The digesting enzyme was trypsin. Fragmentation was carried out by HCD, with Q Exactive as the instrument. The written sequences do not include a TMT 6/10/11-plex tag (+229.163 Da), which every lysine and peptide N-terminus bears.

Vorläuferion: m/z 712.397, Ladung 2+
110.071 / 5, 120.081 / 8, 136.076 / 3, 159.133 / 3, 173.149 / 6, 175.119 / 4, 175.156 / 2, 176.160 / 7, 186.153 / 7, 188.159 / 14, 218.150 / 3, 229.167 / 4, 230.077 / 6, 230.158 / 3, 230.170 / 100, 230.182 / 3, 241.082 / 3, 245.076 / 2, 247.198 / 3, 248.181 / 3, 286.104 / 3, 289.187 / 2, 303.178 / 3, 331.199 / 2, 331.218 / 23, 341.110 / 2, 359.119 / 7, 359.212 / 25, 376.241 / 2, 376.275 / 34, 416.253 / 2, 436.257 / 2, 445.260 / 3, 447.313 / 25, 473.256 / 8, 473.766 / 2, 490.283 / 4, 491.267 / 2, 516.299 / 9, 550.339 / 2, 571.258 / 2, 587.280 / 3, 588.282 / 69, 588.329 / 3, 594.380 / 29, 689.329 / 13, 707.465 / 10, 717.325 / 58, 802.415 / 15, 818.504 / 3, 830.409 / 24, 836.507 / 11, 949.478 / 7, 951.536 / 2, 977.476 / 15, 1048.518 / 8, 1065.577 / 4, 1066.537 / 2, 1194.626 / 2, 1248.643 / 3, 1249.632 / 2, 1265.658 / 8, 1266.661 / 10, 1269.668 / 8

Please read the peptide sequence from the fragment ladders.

The precursor ion (m/z 712.397, charge 2+) has a neutral mass of 1422.779 Da.

y series, read from the C-terminus, starting from water plus a proton (19.018):
y1 376.275: +357.257 = K(+229.16)
y2 447.313: +71.038 = A
y3 594.380: +147.067 = F
y4 707.465: +113.085 = L/I
y5 836.507: +129.042 = E
y6 951.536: +115.029 = D
y7 1065.577: +114.041 = N
Gap between the last y ion and the whole peptide (MH+): 358.21 = E with the terminal +229.16

b fragments, read from the N-terminus, starting with one proton (1.007):
b1 359.212: +358.205 = E with the terminal +229.16
b2 473.256: +114.044 = N
b3 588.282: +115.026 = D
b4 717.325: +129.043 = E
b5 830.409: +113.084 = L/I
b6 977.476: +147.067 = F
b7 1048.518: +71.042 = A
From the end of the b ladder to the whole peptide (MH+, less water): 357.26 = K(+229.16)

For the matched peptide, ENDEIFAK, the calculated mass is 1422.776 Da. Telling L from I takes more than these masses.

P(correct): 99%
Peaks accounted for: 230.170 = cleaved tag; 588.282 = b3; 717.325 = b4; 376.275 = y1; 594.380 = y3; 359.212 = b1; 447.313 = y2; 830.409 = b5; 331.218 = a1; 977.476 = b6; 802.415 = a5; 689.329 = a4; 836.507 = y5; 707.465 = y4; 120.081 = Imm-F; 473.256 = b2; 1048.518 = b7; 949.478 = a6; 359.119 = internal NDE; 230.077 = internal ND; 1065.577 = y7; 445.260 = a2; 818.504 = y5-H2O; 571.258 = b3-NH3; 951.536 = y6; 341.110 = internal NDE-H2O; 245.076 = internal DE